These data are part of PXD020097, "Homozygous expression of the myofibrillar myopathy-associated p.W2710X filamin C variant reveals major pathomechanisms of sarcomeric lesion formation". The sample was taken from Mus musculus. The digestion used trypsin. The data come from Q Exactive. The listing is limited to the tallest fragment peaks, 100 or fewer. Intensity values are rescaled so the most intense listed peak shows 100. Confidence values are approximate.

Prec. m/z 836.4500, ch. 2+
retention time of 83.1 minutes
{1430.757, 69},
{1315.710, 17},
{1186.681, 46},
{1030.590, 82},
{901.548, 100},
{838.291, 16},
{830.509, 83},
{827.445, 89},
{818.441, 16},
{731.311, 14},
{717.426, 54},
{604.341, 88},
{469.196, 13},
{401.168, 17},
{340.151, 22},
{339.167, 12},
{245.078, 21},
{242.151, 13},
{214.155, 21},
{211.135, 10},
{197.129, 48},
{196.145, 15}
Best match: QLDEK(+27.99)EALISQLTR
Probability: 0.90
Mods: formylation on K5 | Calculated monoisotopic mass: 1670.8839 Da | Explained intensity: 84% | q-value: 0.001 | Precursor neutral mass: 1670.885 Da | Residues whose order the peaks leave open: Q1-L2, D3-E4, S10-R14
Fragment ions:
901.548	y8
827.445	precursor-H2O 2+
604.341	y5
830.509	y7
1030.590	y9
1430.757	y12
717.426	y6
1186.681	y10
340.151	b3-NH3
214.155	a2
245.078	int. DE
401.168	int. DEK(+27.99)
469.196	b4-NH3
242.151	b2
339.167	b3-H2O